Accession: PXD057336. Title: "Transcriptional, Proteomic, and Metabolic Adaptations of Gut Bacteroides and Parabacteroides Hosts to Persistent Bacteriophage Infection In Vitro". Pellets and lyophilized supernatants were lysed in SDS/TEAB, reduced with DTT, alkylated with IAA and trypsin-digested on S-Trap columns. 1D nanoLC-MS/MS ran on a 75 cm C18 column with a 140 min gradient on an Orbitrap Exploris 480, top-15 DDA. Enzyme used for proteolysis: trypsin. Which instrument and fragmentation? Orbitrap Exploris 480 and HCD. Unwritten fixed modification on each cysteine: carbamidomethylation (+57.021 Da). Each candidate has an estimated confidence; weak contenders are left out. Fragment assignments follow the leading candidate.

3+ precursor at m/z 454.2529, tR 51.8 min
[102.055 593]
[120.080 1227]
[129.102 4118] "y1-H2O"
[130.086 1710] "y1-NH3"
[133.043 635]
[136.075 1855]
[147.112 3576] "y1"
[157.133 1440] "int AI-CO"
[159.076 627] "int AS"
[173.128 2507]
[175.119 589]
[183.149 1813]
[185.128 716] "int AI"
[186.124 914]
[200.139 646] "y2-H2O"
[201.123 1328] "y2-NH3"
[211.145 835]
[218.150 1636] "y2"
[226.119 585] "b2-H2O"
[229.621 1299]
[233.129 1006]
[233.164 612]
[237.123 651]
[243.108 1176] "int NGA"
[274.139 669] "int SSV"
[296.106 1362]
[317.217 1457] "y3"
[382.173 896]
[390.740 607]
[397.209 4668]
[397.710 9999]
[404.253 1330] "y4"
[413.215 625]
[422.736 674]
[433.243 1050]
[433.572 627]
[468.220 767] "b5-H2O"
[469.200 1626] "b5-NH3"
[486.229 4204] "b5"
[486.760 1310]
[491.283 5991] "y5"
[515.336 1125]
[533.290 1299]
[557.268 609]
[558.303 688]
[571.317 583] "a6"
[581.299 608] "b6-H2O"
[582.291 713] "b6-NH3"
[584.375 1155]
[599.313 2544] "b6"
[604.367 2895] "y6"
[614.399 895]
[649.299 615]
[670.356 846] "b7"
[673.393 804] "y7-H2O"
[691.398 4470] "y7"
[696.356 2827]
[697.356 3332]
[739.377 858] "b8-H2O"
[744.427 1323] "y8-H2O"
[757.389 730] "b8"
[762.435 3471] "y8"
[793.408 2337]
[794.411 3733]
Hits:
* DKNGAIASLSSVAK (prob. 0.99)
PTMs: none
Chemical formula: C57H101N17O21
Calculated mass: 1359.7358 Da
Error: +0.8 ppm
Intensity explained: 49%
Backbone bonds with an ion: 9 of 13
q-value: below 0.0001
Neutral mass: 1359.737 Da
Order not shown by the fragments: D1-A5